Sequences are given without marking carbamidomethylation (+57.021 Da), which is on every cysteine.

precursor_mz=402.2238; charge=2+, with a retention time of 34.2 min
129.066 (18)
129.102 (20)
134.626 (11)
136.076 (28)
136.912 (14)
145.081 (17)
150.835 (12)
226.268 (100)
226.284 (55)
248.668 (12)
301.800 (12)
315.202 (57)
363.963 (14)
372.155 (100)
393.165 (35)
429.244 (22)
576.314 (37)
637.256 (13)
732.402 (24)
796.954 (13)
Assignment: AGVFNPAK - 99%
Modified residues: none
Monoisotopic mass: 802.4337 Da
Intensity explained: 29%
Cleavages seen: 5 of 7
Organism: Chlamydomonas reinhardtii
Order not shown by the fragments: P6-K8
Labelled peaks: 129.066 (b_2+); 129.102 (y_1-H2O+); 315.202 (y_3+); 429.244 (y_4+); 576.314 (y_5+); 732.402 (y_7+)

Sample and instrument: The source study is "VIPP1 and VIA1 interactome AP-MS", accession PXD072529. The study covers Synechocystis sp. PCC 6803 and Chlamydomonas reinhardtii. Conditions of this sample: extract: co-immunoprecipitation eluate, in-gel trypsin digest. The sample was digested using trypsin. Spectra were acquired by HCD fragmentation.